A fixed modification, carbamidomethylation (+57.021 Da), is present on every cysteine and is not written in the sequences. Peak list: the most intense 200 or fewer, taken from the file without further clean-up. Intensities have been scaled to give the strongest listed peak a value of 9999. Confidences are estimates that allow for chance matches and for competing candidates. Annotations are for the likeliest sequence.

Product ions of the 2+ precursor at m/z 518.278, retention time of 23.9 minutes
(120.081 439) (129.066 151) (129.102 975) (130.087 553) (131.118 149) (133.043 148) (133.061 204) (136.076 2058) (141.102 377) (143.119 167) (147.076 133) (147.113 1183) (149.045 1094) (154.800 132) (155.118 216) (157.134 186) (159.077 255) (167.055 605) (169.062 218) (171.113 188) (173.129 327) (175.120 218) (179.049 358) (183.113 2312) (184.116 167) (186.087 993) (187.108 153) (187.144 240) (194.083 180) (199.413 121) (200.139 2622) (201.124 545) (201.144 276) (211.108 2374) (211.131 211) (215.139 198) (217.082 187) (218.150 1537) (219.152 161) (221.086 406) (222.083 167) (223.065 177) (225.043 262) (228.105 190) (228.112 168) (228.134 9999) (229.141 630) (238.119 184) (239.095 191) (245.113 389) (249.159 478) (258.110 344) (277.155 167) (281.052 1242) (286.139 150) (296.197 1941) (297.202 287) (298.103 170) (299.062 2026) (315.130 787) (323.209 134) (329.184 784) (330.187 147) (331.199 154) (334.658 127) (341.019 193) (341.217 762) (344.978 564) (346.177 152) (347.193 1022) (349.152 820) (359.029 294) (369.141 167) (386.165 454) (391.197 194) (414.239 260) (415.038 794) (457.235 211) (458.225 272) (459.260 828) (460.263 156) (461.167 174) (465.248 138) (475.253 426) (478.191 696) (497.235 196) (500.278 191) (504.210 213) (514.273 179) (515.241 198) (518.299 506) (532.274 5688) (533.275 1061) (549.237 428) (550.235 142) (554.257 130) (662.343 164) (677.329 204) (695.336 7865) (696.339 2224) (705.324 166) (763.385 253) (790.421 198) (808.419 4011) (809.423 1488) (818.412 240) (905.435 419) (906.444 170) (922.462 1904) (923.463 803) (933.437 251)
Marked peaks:
- 228.134: b2
- 695.336: y6
- 532.274: y5
- 808.419: y7
- 200.139: a2
- 211.108: b2-NH3
- 696.339: y6 iso1
- 136.076: immonium Y
- 922.462: y8
- 218.150: y2
- 809.423: y7 iso1
- 147.113: y1
- 533.275: y5 iso1
- 347.193: y3
- 186.087: internal GQ
- 129.102: y1-H2O
- 349.152: internal YGQ
- 923.463: y8 iso1
- 315.130: internal GQE
- 329.184: y3-H2O
- 341.217: b3
- 478.191: internal YGQE
- 229.141: b2 iso1
- 130.087: y1-NH3
- 201.124: y2-NH3
- 249.159: internal IY-CO
- 386.165: internal GQEA
- 475.253: y4
- 905.435: y8-NH3
- 258.110: internal QE
- 201.144: a2 iso1
- 458.225: y4-NH3
- 818.412: b7
- 677.329: y6-H2O
- 515.241: y5-NH3
- 391.197: internal NIY
- 906.444: y8-NH3 iso1
- 277.155: internal IY
- 219.152: y2 iso1
- 330.187: y3-H2O iso1
- 323.209: b3-H2O
Top candidate: LNIYGQEAK
Confidence: 0.99
Chemical formula: C46H74N12O15
Calculated monoisotopic mass: 1034.5397 Da
Intensity explained: 70%
Bonds covered: 8 of 8
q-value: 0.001
Source protein: Cadherin-related family member 2 (CDHR2, Q9BYE9)
Protein positions: 326-334

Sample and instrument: Sample: Homo sapiens. The digestion used trypsin. Fragmentation: HCD; instrument: Orbitrap Exploris 480.